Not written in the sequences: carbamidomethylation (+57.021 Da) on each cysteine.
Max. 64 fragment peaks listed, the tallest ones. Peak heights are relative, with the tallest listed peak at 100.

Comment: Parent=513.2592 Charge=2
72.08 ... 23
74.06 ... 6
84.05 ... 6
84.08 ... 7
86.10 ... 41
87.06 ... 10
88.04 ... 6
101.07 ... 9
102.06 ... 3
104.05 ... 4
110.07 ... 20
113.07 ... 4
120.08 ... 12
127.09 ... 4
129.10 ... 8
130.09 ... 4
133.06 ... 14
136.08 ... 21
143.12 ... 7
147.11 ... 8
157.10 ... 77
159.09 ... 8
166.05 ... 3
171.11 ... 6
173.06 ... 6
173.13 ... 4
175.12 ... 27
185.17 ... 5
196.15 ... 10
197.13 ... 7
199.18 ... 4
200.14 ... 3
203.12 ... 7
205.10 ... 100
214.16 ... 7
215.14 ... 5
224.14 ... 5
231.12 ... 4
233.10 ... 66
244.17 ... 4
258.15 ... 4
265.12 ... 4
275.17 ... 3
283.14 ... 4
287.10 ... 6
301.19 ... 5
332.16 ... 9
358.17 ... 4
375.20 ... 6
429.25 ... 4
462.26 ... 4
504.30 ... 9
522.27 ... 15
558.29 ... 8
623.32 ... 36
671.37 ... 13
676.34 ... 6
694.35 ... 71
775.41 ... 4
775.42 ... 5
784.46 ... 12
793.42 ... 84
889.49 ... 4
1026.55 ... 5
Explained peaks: 72.08 = immonium V; 74.06 = a(1); 84.05 = immonium E-H2O; 102.06 = immonium E; 104.05 = immonium M; 120.08 = immonium F; 143.12 = VA-CO internal; 171.11 = VA internal; 175.12 = y(1); 203.12 = MV-CO internal; 205.10 = a(2); 231.12 = MV internal; 233.10 = b(2); 332.16 = b(3); 358.17 = y(3)-NH3; 375.20 = y(3); 522.27 = y(4); 623.32 = y(5); 676.34 = y(6)-H2O; 694.35 = y(6); 775.41 = y(7)-H2O; 793.42 = y(7)
Rank 1: TMVATFAER
Confidence: 0.99
Modified residues: none; Calculated mass: 1024.5012 Da; Explained intensity: 56%; Bond coverage: 6 of 8; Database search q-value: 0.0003; Species: Sordaria macrospora; Order taken from the database: T1-M2, A7-E8

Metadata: The sample was obtained from Sordaria macrospora. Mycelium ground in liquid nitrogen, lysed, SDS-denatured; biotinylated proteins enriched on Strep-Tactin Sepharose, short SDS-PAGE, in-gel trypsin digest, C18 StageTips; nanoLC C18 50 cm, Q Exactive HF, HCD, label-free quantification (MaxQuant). Experimental condition: material: mycelium; medium: Sordaria Westergaard's medium with 50 nM biotin and 40 mg/L arginine; time: 4 days growth; treatment: biotin boost 10 µM, 30 min; extract: biotin affinity purification (Strep-Tactin). Digestion protease: trypsin. The spectra were recorded on Q Exactive HF. Peaks come from MaxQuant's processed lists, in which most multiply charged fragments are given as 1+.